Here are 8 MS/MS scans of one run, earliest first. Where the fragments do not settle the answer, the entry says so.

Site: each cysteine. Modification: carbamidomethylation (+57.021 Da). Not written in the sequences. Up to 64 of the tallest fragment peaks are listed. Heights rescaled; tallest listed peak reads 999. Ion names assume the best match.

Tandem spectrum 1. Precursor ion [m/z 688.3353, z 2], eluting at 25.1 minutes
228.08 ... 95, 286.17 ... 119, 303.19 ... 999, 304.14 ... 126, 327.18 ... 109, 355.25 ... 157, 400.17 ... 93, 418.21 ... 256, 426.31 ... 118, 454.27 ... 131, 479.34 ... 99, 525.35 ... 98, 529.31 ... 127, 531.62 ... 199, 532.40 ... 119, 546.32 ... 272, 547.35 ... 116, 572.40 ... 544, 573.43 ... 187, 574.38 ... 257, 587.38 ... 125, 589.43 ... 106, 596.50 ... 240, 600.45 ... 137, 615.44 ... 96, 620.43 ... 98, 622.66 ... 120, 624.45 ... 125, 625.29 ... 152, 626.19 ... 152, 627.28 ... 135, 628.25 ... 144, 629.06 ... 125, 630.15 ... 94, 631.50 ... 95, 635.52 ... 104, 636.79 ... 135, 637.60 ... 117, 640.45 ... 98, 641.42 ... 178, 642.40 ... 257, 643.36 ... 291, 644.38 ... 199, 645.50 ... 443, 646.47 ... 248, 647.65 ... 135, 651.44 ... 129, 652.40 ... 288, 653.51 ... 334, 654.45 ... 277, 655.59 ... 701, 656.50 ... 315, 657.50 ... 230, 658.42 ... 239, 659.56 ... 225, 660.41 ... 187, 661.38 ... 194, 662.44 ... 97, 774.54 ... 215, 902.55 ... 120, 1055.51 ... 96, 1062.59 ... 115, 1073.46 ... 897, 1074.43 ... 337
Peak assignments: 286.17 [a3 or y2-NH3], 303.19 [y2], 400.17 [y3-H2O], 418.21 [y3], 529.31 [y4-NH3], 546.32 [y4], 547.35 [y4 M+1], 596.50 [y9(2+)], 645.50 [y5], 646.47 [y5 M+1], 774.54 [y6], 902.55 [y7], 1055.51 [b9-H2O], 1062.59 [y8], 1073.46 [b9], 1074.43 [b9 M+1]
Putative peptide: ALECQEVKDQR
ID confidence: secure
Also possible: none in contention
Theoretical neutral mass: 1374.6562 Da; Explained intensity: 35%; Bond coverage: 8 of 10; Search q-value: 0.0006; Species: Trypanosoma cruzi; Residues whose order the peaks leave open: A1-L2, Q10-R11

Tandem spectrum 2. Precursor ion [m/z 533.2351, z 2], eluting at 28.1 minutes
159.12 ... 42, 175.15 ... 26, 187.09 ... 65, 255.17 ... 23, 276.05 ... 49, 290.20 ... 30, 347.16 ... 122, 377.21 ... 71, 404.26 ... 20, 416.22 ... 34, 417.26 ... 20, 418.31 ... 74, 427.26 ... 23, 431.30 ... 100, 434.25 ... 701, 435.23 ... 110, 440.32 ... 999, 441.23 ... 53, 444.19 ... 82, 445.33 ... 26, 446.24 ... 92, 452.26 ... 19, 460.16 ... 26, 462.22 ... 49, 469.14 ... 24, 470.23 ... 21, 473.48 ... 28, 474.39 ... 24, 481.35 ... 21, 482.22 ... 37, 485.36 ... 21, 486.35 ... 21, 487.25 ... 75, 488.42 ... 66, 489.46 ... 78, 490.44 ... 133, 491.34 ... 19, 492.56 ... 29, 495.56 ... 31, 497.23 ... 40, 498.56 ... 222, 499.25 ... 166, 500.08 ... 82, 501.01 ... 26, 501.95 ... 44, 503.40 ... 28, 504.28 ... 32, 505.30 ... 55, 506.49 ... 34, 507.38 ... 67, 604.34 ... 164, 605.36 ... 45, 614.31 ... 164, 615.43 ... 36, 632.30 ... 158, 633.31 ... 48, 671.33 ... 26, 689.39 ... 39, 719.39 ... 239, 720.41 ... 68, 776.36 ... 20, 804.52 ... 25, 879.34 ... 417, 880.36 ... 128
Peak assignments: 159.12 [a2], 175.15 [y1], 187.09 [b2], 290.20 [y2], 347.16 [b3], 377.21 [y3], 416.22 [y4-H2O], 431.30 [y8-H2O(2+)], 434.25 [y4], 435.23 [y4 M+1], 440.32 [y8(2+)], 444.19 [b4-H2O], 445.33 [b4-H2O M+1], 462.22 [b4], 604.34 [y6], 605.36 [y6 M+1], 614.31 [b6-H2O], 615.43 [b6-H2O M+1], 632.30 [b6], 633.31 [b6 M+1], 671.33 [b7-H2O], 689.39 [b7], 719.39 [y7], 720.41 [y7 M+1], 776.36 [b8], 879.34 [y8], 880.36 [y8 M+1]
Putative peptide: SVCDAVGSDR
ID confidence: secure
Also possible: none in contention
Theoretical neutral mass: 1064.4557 Da; Explained intensity: 68%; Bond coverage: 7 of 9; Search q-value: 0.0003; Species: Trypanosoma cruzi; Residues whose order the peaks leave open: S1-V2, A5-V6

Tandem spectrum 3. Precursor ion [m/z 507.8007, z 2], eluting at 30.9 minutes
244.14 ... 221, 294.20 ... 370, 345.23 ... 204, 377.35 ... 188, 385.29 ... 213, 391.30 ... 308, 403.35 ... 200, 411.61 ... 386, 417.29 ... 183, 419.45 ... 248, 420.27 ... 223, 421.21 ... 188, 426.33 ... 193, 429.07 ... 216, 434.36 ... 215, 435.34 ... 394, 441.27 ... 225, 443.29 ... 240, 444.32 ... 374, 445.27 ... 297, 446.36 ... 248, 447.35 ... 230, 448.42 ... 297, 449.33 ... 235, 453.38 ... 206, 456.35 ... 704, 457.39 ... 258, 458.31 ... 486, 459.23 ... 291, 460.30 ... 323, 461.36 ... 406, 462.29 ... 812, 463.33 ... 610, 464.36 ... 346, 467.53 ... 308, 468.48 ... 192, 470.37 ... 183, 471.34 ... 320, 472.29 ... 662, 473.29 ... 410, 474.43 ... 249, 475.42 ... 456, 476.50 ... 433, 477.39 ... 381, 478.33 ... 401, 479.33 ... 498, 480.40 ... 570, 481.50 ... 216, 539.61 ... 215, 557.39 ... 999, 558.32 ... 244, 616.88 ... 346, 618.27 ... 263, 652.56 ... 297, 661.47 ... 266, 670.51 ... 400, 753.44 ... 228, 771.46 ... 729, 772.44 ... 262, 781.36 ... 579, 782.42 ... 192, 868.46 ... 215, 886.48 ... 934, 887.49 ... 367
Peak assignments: 244.14 [b2], 345.23 [b3], 441.27 [b4-NH3], 456.35 [y4], 457.39 [y4 M+1], 458.31 [b4], 557.39 [y5], 558.32 [y5 M+1], 670.51 [y6], 771.46 [y7], 772.44 [y7 M+1], 886.48 [y8], 887.49 [y8 M+1]
Putative peptide: KDTITPLAR
ID confidence: favoured
Also possible: KDTLTPLAR - outside chance; KDTLTPIAR - outside chance
The I/L forms fit the peaks equally well.

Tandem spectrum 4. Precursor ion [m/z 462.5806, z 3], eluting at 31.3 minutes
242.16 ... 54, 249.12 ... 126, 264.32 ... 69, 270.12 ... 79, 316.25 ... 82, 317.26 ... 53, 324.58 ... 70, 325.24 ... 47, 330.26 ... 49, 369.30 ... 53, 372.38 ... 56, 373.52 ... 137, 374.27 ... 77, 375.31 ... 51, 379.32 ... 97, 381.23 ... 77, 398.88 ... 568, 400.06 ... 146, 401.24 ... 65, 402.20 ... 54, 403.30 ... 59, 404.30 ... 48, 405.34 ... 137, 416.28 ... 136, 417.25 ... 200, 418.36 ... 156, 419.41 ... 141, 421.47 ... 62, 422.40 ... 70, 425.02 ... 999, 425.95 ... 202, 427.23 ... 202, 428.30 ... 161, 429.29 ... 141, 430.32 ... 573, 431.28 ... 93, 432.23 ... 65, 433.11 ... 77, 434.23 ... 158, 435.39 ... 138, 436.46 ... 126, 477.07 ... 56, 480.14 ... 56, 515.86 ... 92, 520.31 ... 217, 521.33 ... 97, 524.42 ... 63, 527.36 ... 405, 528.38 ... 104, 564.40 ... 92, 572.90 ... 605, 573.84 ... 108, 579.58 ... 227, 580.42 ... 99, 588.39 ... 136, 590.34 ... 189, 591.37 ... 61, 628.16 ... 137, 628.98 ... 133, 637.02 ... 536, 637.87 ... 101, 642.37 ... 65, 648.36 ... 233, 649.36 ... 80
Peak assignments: 398.88 [y8(2+)], 425.02 [y12(3+)], 430.32 [y4], 431.28 [y4 M+1], 524.42 [y10(2+)], 527.36 [y5], 528.38 [y5 M+1], 588.39 [y11(2+)], 590.34 [b5], 591.37 [b5 M+1], 637.02 [y12(2+)], 642.37 [y6]
Putative peptide: LPQNHPGDPIAAR
ID confidence: secure
Also possible: none in contention
Theoretical neutral mass: 1384.7211 Da; Explained intensity: 39%; Bond coverage: 7 of 12; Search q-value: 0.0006; Species: Trypanosoma cruzi; Residues whose order the peaks leave open: N4-H5, P6-G7, I10-R13

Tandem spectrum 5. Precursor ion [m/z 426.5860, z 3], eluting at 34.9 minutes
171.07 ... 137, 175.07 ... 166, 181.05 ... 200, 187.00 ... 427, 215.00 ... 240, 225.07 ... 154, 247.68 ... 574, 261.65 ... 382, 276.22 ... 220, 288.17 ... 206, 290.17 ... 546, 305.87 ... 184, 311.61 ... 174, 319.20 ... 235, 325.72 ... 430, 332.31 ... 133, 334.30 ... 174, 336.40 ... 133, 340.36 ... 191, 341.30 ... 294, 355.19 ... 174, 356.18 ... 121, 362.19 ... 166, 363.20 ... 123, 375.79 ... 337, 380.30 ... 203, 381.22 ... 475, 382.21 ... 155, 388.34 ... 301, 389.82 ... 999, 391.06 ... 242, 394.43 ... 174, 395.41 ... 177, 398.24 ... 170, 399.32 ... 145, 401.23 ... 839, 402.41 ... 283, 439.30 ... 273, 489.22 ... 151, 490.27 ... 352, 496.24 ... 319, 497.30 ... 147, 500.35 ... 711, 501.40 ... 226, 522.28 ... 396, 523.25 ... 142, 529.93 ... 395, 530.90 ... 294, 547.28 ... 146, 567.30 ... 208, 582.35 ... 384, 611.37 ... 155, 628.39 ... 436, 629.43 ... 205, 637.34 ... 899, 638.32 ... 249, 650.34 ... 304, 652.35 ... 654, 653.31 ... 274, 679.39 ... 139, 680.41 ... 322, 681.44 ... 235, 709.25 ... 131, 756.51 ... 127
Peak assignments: 175.07 [y1], 261.65 [b4(2+)], 288.17 [y2], 290.17 [b5(2+)], 325.72 [b6(2+)], 388.34 [y10(3+)], 389.82 [b7(2+)], 401.23 [y3], 402.41 [y3 M+1], 439.30 [b8(2+)], 496.24 [b9(2+)], 500.35 [y4], 501.40 [y4 M+1], 522.28 [b4], 523.25 [b4 M+1], 582.35 [y10(2+)], 628.39 [y5], 629.43 [y5 M+1], 650.34 [b6], 756.51 [y7]
Putative peptide: DRLHGAQVILR
ID confidence: secure
Also possible: none in contention
Theoretical neutral mass: 1276.7364 Da; Explained intensity: 41%; Bond coverage: 8 of 10; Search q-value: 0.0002; Species: Trypanosoma cruzi; Residues whose order the peaks leave open: R2-H4

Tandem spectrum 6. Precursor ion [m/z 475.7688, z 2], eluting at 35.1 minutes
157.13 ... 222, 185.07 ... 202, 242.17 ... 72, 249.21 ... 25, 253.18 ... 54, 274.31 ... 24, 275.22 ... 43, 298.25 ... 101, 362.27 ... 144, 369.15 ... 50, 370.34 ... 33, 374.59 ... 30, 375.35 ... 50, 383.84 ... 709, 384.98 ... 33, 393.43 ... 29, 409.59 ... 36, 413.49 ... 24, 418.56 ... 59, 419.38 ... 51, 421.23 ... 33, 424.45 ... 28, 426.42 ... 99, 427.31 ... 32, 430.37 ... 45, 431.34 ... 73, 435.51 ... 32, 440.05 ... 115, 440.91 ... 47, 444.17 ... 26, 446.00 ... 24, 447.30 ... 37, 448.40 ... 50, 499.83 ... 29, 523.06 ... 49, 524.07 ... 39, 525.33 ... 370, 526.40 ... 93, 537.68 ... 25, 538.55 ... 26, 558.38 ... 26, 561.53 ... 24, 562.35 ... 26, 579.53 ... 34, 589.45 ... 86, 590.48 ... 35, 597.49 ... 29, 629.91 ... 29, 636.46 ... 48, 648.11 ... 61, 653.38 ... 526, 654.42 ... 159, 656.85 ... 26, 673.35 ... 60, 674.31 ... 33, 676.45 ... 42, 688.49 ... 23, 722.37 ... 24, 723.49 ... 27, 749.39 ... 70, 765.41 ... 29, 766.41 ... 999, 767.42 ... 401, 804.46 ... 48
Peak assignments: 157.13 [a2], 185.07 [b2], 275.22 [y2], 298.25 [b3], 362.27 [y3], 383.84 [y6(2+)], 426.42 [b4], 427.31 [b4 M+1], 525.33 [y4], 526.40 [y4 M+1], 589.45 [b5], 590.48 [b5 M+1], 653.38 [y5], 654.42 [y5 M+1], 676.45 [b6], 749.39 [y6-NH3], 766.41 [y6], 767.42 [y6 M+1], 804.46 [b7]
Putative peptide: AILQYSQK
ID confidence: secure
Also possible: none in contention
Theoretical neutral mass: 949.5233 Da; Explained intensity: 72%; Bond coverage: 6 of 7; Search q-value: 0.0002; Species: Trypanosoma cruzi; Residues whose order the peaks leave open: A1-I2

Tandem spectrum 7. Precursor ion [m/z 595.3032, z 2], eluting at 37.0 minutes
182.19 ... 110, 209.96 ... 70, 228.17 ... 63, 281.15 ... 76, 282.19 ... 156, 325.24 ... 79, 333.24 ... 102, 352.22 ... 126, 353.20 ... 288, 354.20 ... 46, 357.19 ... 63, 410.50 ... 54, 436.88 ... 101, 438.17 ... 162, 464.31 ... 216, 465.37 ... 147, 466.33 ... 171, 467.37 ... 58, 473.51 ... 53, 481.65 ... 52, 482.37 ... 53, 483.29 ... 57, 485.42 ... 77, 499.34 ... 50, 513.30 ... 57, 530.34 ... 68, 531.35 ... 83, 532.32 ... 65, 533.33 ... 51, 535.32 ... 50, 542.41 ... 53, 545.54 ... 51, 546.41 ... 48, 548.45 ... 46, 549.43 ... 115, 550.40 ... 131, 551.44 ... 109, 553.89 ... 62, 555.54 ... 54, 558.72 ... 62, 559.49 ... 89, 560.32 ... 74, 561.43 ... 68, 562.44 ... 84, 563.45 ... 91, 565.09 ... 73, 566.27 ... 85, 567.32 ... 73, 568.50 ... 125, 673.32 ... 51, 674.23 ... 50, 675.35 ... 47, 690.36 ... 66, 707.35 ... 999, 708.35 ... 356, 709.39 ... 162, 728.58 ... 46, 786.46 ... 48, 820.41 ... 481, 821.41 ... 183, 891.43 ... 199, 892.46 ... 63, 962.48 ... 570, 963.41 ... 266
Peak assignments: 281.15 [b3-H2O], 282.19 [b3-NH3], 333.24 [y3], 352.22 [b4-H2O], 353.20 [b4-NH3], 464.31 [y4], 466.33 [b5-NH3], 467.37 [b5-NH3 M+1], 483.29 [b5], 531.35 [y10(2+)], 690.36 [y6-NH3], 707.35 [y6], 708.35 [y6 M+1], 820.41 [y7], 821.41 [y7 M+1], 891.43 [y8], 892.46 [y8 M+1], 962.48 [y9], 963.41 [y9 M+1]
Putative peptide: QVAAINEMSAR
ID confidence: secure
Also possible: none in contention
Theoretical neutral mass: 1188.5921 Da; Explained intensity: 57%; Bond coverage: 7 of 10; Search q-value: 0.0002; Species: Trypanosoma cruzi; Residues whose order the peaks leave open: N6-E7, S9-R11

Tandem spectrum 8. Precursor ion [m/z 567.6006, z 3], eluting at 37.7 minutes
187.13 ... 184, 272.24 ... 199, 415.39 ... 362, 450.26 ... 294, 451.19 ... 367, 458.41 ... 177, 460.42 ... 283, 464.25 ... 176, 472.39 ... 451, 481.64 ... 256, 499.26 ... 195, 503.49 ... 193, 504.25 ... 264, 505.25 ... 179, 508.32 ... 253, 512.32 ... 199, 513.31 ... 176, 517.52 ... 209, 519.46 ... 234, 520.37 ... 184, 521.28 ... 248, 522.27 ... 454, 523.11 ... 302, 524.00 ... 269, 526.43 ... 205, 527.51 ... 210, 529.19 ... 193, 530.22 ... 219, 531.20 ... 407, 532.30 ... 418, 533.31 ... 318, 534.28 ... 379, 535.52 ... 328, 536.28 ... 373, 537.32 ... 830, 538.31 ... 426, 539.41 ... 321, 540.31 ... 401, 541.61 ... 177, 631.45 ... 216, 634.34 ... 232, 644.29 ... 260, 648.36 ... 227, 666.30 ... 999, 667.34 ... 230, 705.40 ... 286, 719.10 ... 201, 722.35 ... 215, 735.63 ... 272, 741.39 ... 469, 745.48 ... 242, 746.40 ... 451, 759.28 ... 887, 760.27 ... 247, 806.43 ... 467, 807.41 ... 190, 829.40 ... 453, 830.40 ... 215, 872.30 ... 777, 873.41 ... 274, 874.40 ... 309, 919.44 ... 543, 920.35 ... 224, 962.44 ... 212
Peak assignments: 415.39 [y6(2+)], 450.26 [y3], 529.19 [b4], 537.32 [y4], 644.29 [b5], 648.36 [y5-H2O], 666.30 [y5], 667.34 [y5 M+1], 759.28 [b6], 760.27 [b6 M+1], 829.40 [y6], 830.40 [y6 M+1], 872.30 [b7], 873.41 [b7 M+1]
Putative peptide: RQDEDDLYESFKR
ID confidence: secure
Also possible: none in contention
Theoretical neutral mass: 1699.7802 Da; Explained intensity: 31%; Bond coverage: 7 of 12; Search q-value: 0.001; Species: Trypanosoma cruzi; Residues whose order the peaks leave open: R1-E4, F11-R13

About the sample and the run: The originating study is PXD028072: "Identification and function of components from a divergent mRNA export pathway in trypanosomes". organism=Trypanosoma cruzi Dm28c. Proteins were digested with trypsin. Spectra were acquired on LTQ Orbitrap XL ETD. Fragment m/z values are accurate only to about 0.5.